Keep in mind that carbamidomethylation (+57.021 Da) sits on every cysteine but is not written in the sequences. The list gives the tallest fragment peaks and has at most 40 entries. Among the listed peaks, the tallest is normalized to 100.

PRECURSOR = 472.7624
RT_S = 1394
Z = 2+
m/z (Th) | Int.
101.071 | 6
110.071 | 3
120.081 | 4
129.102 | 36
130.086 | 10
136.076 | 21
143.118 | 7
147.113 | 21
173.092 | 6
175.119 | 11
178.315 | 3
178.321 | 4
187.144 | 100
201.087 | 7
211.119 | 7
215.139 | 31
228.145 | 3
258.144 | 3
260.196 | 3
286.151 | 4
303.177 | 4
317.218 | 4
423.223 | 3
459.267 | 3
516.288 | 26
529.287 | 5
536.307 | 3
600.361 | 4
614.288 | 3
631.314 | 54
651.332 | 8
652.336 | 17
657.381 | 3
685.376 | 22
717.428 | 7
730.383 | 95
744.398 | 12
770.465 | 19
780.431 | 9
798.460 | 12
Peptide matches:
  TLVDNVQR [confident]
Modifications: none; Theoretical neutral mass: 943.5087 Da; Precursor mass error: +1.6 ppm; Bonds covered: 5 of 7; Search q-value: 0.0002
Assigned peaks: 175.119 is y1, 303.177 is y2, 516.288 is y4, 631.314 is y5, 730.383 is y6, 215.139 is b2, 286.151 is y2-NH3, 614.288 is y5-NH3, 187.144 is a2, 101.071 is imm Q

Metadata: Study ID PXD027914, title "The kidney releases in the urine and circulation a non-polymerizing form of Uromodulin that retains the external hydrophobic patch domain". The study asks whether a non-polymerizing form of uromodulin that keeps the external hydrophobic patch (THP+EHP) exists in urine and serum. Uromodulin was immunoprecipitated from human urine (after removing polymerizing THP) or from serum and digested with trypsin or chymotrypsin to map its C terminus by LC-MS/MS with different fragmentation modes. Recorded for this sample: organism: Homo sapiens; method: Orbitrap Fusion Lumos, trypsin digest, EThcD. Protein digestion was performed with trypsin. Ions fragmented via HCD.